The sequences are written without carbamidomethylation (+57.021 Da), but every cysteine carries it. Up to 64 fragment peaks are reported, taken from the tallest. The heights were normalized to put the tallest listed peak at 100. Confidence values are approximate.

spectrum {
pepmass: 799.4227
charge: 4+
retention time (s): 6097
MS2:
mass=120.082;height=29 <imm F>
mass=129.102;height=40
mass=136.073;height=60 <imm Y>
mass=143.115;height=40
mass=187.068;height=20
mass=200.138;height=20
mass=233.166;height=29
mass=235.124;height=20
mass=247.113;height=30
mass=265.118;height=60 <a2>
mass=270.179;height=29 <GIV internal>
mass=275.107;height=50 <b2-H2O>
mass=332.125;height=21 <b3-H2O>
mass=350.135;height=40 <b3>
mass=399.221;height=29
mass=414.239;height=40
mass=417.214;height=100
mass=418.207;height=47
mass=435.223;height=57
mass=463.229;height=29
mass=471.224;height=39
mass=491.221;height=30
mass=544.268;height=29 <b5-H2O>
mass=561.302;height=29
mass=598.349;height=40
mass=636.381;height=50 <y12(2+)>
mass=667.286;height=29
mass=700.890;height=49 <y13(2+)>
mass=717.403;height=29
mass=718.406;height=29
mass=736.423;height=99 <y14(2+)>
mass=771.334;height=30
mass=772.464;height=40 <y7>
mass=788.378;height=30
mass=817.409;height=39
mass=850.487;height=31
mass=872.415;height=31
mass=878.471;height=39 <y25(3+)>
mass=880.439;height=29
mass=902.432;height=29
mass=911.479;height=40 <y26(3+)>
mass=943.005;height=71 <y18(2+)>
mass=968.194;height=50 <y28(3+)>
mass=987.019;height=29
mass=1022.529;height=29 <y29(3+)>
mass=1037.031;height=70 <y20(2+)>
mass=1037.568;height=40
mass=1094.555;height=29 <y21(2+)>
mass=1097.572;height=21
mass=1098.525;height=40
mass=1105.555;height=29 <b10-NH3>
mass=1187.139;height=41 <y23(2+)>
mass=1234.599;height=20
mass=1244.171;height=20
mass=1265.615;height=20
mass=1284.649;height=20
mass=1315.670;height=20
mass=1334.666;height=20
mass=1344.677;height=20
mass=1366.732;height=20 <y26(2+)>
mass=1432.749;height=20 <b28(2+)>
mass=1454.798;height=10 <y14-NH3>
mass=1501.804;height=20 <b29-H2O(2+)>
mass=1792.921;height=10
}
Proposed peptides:
  EYGIVFLGKDTSGENIAESLVAEGLATVRR | probable, 90%
Elemental formula: C140H228N38O47; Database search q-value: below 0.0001; Order not fixed by the main ion series: F6-L7, G8-K9, T11-S12, G13-I16, S19-E23, G24-V28

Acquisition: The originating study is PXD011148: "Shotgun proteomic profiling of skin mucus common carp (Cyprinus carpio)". Organism(s): Cyprinus carpio. Recorded for this sample: material: skin mucus; treatment: Ichthyophthirius multifiliis exposure by cohabitation; time: 9 days post-exposure; group: exposed 9 days. Peptides were generated by digestion with trypsin. Data were collected on TripleTOF 5600.